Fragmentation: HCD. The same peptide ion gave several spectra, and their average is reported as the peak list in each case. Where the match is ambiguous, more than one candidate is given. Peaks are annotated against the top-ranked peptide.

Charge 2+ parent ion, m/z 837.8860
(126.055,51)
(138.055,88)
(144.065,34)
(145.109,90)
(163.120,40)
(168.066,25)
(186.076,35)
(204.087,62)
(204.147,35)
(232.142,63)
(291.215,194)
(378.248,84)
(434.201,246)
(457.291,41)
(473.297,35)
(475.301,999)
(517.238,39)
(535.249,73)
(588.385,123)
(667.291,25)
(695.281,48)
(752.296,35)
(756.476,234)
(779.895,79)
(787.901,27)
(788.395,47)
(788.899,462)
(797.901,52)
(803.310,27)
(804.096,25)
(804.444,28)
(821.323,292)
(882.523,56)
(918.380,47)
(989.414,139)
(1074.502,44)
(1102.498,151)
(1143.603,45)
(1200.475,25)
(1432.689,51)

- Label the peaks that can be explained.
  cleaved tag at 145.109, a1 at 204.147, b1 at 232.142, y1 at 291.215, y2 at 378.248, b3 at 434.201, y3-H2O at 457.291, y3 at 475.301, b4-H2O at 517.238, b4 at 535.249, y4 at 588.385, a5 at 667.291, b5 at 695.281, b6 at 752.296, y6 at 756.476, precursor-H3PO4²⁺ at 788.899, b7-H3PO4 at 821.323, y8-H3PO4 at 882.523, b8-H3PO4 at 918.380, b9-H3PO4 at 989.414, b10-H3PO4 at 1102.498, y10-H3PO4 at 1143.603, b10 at 1200.475

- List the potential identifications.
  - (+144.10)-SSDTC(+57.02)GS(+79.97)PALPSK(+144.10), 99%

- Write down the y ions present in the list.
  y1, y2, y3, y4 and y6.

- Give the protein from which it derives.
  Amyloid beta A4 precursor protein-binding family B member 1-interacting protein (Apbb1ip, Q8R5A3), residues 531 to 543.

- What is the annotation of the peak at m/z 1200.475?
  Peak at m/z 1200.475, assigned b10: the first 10 residues (SSDTCGSPAL), charge 1+.

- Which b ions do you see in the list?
  b1, b3, b4, b5, b6 and b10.